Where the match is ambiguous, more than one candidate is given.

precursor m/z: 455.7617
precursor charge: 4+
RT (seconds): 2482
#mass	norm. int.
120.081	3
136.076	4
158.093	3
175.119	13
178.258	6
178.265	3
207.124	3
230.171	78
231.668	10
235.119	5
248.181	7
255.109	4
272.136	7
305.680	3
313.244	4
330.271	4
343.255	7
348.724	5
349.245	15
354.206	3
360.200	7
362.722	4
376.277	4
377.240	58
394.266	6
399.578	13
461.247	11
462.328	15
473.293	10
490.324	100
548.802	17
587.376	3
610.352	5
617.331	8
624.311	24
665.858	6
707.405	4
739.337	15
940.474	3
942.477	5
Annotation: 175.12 (y1 +R) | 360.20 (y3 +AN) | 461.25 (y4 +T) | 624.31 (y5 +Y) | 739.34 (y6 +D) | 548.80 (y7²⁺ +K(+229.16)) | 617.33 (y8²⁺ +H) | 665.86 (y9²⁺ +P) | 377.24 (b1 +(+229.16)-F) | 490.32 (b2 +I) | 587.38 (b3 +P) | 362.72 (b4²⁺ +H) | 399.58 (b6³⁺ +K(+229.16)D) | 158.09 (y1-NH3) | 272.14 (y2-NH3) | 349.25 (a1) | 462.33 (a2) | 207.12 (internal-PH-CO) | 235.12 (internal-PH) | 473.29 (internal-K(+229.16)D) | 610.35 (internal-HK(+229.16)D) | 707.41 (internal-PHK(+229.16)D) | 120.08 (Imm-F) | 136.08 (Imm-Y) | 230.17 (cleaved tag)
Sequence: (+229.16)-FIPHK(+229.16)DYTANR (confidence 0.99)
Modified residues: a TMT 6/10/11-plex tag on the N-terminus and a TMT 6/10/11-plex tag on K5
Chemical formula: C78[13C]8H132N20[15N]2O21
Theoretical neutral mass: 1819.0146 Da
Intensity explained: 85%
Bond coverage: 9 of 10
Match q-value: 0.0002
Order taken from the database: A9-N10

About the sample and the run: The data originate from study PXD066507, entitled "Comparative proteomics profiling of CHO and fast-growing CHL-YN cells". Sample from Cricetulus griseus. The sample: tmt channels: CHO-K1-IgG cells, CHL-YN-IgG cells, lung tissue (triplicates); fraction: 24. The proteins underwent trypsin digestion. Mass spectrometer Orbitrap Fusion Lumos, fragmentation HCD.